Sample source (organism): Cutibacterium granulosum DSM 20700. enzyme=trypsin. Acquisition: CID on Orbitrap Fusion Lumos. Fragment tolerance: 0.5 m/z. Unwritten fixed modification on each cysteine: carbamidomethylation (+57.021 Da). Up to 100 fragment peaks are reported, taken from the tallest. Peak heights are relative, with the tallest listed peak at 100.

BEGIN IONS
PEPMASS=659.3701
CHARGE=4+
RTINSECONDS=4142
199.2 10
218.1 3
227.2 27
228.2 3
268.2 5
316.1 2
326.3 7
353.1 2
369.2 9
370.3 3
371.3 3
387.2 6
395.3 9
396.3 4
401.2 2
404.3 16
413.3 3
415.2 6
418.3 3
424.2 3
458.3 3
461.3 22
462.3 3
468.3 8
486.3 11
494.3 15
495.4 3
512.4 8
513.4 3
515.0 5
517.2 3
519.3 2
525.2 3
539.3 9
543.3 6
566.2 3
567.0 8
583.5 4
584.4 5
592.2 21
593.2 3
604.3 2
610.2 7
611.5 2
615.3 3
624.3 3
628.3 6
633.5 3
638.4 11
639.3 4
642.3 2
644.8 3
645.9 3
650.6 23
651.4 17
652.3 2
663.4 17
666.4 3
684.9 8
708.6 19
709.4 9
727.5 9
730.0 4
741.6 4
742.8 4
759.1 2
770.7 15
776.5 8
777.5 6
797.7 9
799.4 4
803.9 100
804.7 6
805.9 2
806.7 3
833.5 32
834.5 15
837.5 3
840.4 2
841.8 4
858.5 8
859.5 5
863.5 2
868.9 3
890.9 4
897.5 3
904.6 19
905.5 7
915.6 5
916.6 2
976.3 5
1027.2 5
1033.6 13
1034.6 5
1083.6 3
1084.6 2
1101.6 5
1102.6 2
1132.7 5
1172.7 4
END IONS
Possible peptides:
1. LIVSVATGIGGLHSLLGQWDVQKDK (secure, 99%)
Modifications: none | Molecular formula: C119H196N32O35 | Precursor mass error: -1.1 ppm | Intensity explained: 35% | Bond coverage: 6 of 24 | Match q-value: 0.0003
Peaks accounted for: 833.5 = y_14(2+), 684.9 = y_19(3+), 770.7 = y_22(3+), 803.9 = y_23(3+), 227.2 = b_2, 326.3 = b_3, 413.3 = b_4, 512.4 = b_5, 583.5 = b_6, 395.3 = b_4-18, 494.3 = b_5-18, 199.2 = a_2, 708.6 = y_20(3+) or y_12(2+), 495.4 = b_5-18 13C, 513.4 = b_5 13C